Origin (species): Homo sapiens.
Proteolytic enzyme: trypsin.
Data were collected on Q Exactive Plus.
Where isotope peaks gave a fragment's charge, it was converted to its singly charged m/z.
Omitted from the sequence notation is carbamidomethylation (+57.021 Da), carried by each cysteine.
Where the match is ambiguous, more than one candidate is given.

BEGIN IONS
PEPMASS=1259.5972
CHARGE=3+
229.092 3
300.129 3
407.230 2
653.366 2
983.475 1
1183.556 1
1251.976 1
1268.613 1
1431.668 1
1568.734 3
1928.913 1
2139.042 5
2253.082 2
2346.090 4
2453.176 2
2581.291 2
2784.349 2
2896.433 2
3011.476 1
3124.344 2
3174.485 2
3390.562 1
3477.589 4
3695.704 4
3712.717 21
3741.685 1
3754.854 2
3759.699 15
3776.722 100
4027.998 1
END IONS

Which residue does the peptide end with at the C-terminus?
Lysine, K.

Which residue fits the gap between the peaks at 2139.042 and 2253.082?
The distance between the peaks is 114.040, which fits the residue mass of asparagine (N), 114.043.

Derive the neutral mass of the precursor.
3775.770 Da, found by subtracting 1.00728 from the m/z and multiplying the difference by 3.

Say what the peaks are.
407.230 = y3+; 653.366 = y5+; 983.475 = y8+; 1268.613 = y11+; 1431.668 = y12+; 1568.734 = y13+; 1928.913 = y17+; 2139.042 = y19+; 2253.082 = y20+; 2453.176 = y22+; 2581.291 = y23+; 2896.433 = y26+; 3011.476 = y27+; 3174.485 = y28+; 3390.562 = y30+; 3477.589 = y31+; 1183.556 = y32+++; 229.092 = b2+; 300.129 = b3+; 2346.090 = b22+; 3124.344 = b29+

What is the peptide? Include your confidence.
* NNASTDYDLSDKSINPLGGFVHYGEVTNDFVM[Oxidation]LK (99%)